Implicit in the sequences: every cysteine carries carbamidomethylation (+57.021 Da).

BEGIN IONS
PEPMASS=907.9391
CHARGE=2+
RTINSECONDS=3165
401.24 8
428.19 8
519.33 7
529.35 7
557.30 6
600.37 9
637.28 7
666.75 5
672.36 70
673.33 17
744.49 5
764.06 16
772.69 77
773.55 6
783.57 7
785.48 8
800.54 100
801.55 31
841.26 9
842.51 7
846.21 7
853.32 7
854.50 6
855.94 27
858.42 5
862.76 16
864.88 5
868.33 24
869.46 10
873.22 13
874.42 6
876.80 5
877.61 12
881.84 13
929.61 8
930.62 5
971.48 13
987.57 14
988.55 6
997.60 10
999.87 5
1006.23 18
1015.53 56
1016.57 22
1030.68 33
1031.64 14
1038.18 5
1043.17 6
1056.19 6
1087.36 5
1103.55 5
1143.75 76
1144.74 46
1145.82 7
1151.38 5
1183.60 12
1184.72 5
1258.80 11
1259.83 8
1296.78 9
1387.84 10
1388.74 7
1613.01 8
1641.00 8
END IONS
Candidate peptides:
1. (+27.99)-AGDREDITEPAICALR (0.85)
Molecular formula: C74H123N23O28S
Share of listed intensity explained: 69%
Precursor neutral mass: 1813.864 Da
Assigned peaks: 428.19: b4, 519.33: y4, 529.35: a5, 557.30: b5, 672.36: b6, 673.33: b6 iso1, 772.69: y13²⁺, 783.57: y7-NH3, 785.48: b7, 800.54: y7, 801.55: y7 iso1, 929.61: y8, 930.62: y8 iso1, 987.57: a9, 997.60: b9-H2O, 1015.53: b9, 1016.57: b9 iso1, 1030.68: y9, 1031.64: y9 iso1, 1143.75: y10, 1144.74: y10 iso1, 1183.60: b11, 1184.72: b11 iso1, 1258.80: y11, 1259.83: y11 iso1, 1296.78: b12, 1387.84: y12, 1388.74: y12 iso1, 1641.00: b15

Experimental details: Species in the dataset: Mus musculus and Rattus norvegicus. The sample: material: brain membrane fraction; treatment: affinity purification with anti-RTN4R; method: Orbitrap Elite, CID top10. Protease used: trypsin. Low-resolution MS/MS; allow 0.5 m/z on fragment masses.